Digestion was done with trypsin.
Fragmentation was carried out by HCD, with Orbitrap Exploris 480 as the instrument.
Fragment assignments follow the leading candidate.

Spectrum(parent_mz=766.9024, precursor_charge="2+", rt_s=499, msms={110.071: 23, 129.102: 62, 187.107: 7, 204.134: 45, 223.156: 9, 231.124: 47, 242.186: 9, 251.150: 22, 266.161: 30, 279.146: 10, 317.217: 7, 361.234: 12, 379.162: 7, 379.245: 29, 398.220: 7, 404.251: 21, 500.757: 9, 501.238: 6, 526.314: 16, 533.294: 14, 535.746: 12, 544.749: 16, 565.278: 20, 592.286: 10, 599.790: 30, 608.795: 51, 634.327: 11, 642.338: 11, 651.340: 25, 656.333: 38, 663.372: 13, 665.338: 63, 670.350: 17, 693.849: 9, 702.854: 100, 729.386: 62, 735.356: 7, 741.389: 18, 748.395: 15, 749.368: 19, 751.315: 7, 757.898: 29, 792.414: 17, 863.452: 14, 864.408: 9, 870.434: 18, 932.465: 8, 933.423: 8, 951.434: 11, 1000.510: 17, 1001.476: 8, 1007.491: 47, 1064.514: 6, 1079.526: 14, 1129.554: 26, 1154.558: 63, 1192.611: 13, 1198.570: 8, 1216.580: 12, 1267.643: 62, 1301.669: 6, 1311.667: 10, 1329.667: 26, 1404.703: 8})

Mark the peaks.
  204.134 y2
  317.217 y3
  404.251 y4
  533.294 y5
  670.350 y6
  741.389 y7
  870.434 y8
  1007.491 y9
  1154.558 y10
  1267.643 y11
  634.327 y11++
  1404.703 y12
  702.854 y12++
  266.161 b2
  379.245 b3
  526.314 b4
  663.372 b5
  792.414 b6
  863.452 b7
  1000.510 b8
  500.757 b8++
  1129.554 b9
  565.278 b9++
  1216.580 b10
  608.795 b10++
  1329.667 b11
  665.338 b11++
  729.386 b12++
  187.107 y2-NH3
  693.849 y12-H2O++
  361.234 b3-H2O
  1198.570 b10-H2O
  599.790 b10-H2O++
  1311.667 b11-H2O
  656.333 b11-H2O++
  1301.669 a11
  757.898 p-H2O++
  223.156 int. HL-CO
  242.186 int. LK
  251.150 int. HL
  398.220 int. HLF
  110.071 immonium H

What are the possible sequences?
1) KHLFHEAHESLKG (99%)